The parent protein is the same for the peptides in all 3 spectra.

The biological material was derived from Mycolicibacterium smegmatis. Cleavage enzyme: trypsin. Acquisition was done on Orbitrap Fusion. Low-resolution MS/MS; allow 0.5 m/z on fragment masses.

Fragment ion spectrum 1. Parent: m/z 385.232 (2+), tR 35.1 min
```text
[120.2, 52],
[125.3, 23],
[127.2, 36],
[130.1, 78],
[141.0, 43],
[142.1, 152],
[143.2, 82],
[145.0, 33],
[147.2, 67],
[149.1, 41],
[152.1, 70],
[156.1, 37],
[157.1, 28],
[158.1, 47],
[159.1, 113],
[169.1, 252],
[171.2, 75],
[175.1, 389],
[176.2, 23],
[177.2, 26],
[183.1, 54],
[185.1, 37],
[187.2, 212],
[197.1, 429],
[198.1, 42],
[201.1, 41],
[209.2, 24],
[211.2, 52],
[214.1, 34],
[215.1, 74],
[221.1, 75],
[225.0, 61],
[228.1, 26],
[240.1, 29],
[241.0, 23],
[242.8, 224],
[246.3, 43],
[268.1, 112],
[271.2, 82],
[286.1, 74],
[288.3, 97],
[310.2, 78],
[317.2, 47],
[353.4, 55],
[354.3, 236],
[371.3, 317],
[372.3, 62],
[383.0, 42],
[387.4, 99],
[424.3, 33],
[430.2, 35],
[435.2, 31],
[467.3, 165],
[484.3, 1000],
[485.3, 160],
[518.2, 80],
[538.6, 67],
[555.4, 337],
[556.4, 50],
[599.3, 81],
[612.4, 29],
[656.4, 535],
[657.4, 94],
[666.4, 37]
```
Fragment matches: y1 +R = 175.1, y3 +PV = 371.3, y4 +L = 484.3, y4^2+ = 242.8, y5 +D = 599.3, y6 +G = 656.4, b2 +IG = 171.2, b3 +D = 286.1, y1-NH3 = 158.1, y3-NH3 = 354.3, y4-NH3 = 467.3, b3-H2O = 268.1, y3 M+1 = 372.3, y4 M+1 = 485.3, y6 M+1 = 657.4
Shortlist: {"IGDLPVR": "confident"}

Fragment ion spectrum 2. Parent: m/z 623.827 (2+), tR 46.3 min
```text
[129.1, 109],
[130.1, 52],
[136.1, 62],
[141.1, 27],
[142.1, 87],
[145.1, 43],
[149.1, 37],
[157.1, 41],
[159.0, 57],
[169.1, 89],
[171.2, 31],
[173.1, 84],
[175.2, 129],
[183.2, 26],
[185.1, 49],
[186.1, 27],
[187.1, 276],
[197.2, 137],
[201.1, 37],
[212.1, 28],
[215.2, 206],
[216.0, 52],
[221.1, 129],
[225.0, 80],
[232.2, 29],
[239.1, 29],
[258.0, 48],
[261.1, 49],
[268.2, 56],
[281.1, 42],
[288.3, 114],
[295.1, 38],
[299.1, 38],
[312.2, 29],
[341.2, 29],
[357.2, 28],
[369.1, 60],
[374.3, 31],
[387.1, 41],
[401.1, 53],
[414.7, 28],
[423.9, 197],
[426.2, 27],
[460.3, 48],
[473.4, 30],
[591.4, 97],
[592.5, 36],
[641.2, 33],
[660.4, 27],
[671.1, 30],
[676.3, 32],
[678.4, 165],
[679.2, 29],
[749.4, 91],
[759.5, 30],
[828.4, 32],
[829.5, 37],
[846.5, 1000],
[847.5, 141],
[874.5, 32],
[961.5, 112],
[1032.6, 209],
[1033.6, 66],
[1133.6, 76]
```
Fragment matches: y1 +R = 175.2, y4 +SVV = 460.3, y5 +M = 591.4, y6 +S = 678.4, y7 +A = 749.4, y8 +P = 846.5, y8^2+ = 423.9, y9 +D = 961.5, y10 +A = 1032.6, y11 +T = 1133.6, b2 +IT = 215.2, b4 +AD = 401.1, b9 = 874.5, y1-H2O = 157.1, y6-H2O = 660.4, y8-H2O = 828.4, y8-NH3 = 829.5, b2-H2O = 197.2, b3-H2O = 268.2, a2 = 187.1, y5 M+1 = 592.5, y6 M+1 = 679.2, y8 M+1 = 847.5, y10 M+1 = 1033.6
Shortlist: {"ITADPASMSVVR": "confident"}

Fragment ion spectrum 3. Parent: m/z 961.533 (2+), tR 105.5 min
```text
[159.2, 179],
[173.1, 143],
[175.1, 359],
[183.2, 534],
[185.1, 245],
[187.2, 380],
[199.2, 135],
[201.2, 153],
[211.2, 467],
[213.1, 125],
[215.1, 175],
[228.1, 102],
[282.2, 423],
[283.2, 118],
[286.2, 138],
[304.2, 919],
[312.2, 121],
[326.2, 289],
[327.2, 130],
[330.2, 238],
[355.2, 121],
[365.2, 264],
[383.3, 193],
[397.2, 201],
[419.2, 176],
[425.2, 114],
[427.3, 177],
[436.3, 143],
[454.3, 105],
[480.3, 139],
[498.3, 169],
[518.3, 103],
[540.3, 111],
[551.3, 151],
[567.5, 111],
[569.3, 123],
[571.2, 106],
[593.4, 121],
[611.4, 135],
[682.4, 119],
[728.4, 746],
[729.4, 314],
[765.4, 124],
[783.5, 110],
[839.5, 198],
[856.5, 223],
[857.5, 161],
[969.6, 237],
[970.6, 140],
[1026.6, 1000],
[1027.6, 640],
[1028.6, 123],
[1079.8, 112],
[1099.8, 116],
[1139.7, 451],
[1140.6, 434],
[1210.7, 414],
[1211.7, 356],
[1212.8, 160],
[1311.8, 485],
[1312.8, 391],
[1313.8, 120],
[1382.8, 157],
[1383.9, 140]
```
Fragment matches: y1 +R = 175.1, y2 +E = 304.2, y3 +D = 419.2, y4 +V = 518.3, y6 +PI = 728.4, y7 +Q = 856.5, y8 +L = 969.6, y9 +G = 1026.6, y10 +L = 1139.7, y11 +A = 1210.7, y12 +T = 1311.8, y13 +A = 1382.8, b2 +TI = 215.1, b3 +D = 330.2, b4 +P = 427.3, b5 +L = 540.3, b6 +A = 611.4, b8 +TA = 783.5, y2-H2O = 286.2, y7-NH3 = 839.5, b3-H2O = 312.2, b6-H2O = 593.4, b8-H2O = 765.4, a2 = 187.2, y6 M+1 = 729.4, y8 M+1 = 970.6, y9 M+1 = 1027.6, y11 M+1 = 1211.7, y12 M+1 = 1312.8, y13 M+1 = 1383.9
Shortlist: {"TIDPLATALGLQPIVDER": "confident"}

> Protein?
Phosphoglycerate mutase family protein (MSMEG_4193, A0QZY4).

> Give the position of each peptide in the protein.
IGDLPVR (43-49), TIDPLATALGLQPIVDER (62-79), ITADPASMSVVR (175-186).

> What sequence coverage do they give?
A total of 37 of 223 residues (17%).